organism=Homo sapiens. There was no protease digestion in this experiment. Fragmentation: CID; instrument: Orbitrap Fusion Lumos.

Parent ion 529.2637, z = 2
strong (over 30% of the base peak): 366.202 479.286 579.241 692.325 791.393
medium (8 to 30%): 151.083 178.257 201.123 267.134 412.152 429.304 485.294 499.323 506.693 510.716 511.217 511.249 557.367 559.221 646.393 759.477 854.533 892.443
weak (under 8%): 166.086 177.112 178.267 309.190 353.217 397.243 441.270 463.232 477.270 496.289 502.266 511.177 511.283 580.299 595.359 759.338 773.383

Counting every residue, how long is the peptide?
9 residues in total.

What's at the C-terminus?
F (phenylalanine).

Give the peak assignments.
{"166.086": "y1", "267.134": "y2", "366.202": "y3", "479.286": "y4", "579.241": "b5", "692.325": "b6", "791.393": "b7", "892.443": "b8", "773.383": "b7-H2O", "201.123": "VT internal"}

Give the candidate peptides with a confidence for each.
ATYNEIVTF, 0.98

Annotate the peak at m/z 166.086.
m/z: 166.086 | Ion: y1 | Description: the last residue (F), charge 1+

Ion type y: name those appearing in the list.
y1, y2, y3 and y4.

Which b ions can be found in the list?
b5, b6, b7 and b8.